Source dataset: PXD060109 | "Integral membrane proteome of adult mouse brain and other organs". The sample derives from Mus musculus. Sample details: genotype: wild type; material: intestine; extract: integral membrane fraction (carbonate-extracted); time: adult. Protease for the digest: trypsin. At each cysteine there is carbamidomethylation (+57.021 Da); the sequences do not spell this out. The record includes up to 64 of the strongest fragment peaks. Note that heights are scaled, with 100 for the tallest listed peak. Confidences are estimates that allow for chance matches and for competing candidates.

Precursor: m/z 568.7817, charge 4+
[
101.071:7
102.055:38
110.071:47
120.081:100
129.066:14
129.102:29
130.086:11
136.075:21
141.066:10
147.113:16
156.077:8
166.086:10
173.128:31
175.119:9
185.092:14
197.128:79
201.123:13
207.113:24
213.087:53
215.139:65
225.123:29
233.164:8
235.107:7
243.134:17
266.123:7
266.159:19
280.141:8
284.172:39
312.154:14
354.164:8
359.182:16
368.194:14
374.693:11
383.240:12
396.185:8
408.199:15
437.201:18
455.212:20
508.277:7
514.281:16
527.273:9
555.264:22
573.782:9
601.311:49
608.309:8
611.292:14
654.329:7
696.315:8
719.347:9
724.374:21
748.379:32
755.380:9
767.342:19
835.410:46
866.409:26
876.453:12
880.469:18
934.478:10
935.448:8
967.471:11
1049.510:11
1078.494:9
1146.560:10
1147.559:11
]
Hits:
- ELETVAAHQFPDVSFSMVHK (confidence 99%)
PTMs: none
Formula: C102H154N26O31S
Share of listed intensity explained: 69%
Bonds covered: 11 of 19
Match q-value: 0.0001
Protein's organism: Mus musculus
Measured neutral mass: 2271.098 Da
Residues whose order the peaks leave open: E1-L2, E3-F10
Fragment assignments:
* 120.081 = imm F
* 215.139 = a2
* 213.087 = int PD
* 601.311 = y5
* 110.071 = imm H
* 835.410 = y7
* 284.172 = y2
* 102.055 = a1
* 748.379 = y6
* 173.128 = int TV-CO
* 129.102 = y1-H2O
* 225.123 = b2-H2O
* 207.113 = int SF-CO
* 555.264 = b10-NH3²⁺
* 455.212 = b4-H2O
* 266.159 = y2-H2O
* 243.134 = b2
* 514.281 = y4
* 147.113 = y1
* 408.199 = int AAHQ
* 185.092 = int PD-CO
* 312.154 = int PDV
* 201.123 = int TV
* 383.240 = y3
* 1049.510 = y9
* 1147.559 = y10 isotope
* 374.693 = y6²⁺
* 130.086 = y1-NH3
* 1146.560 = y10
* 934.478 = y8
* 719.347 = b13²⁺
* 573.782 = y10²⁺
* 280.141 = int AAH
* 354.164 = b3-H2O
* 235.107 = int SF
* 266.123 = int HQ
* 101.071 = imm Q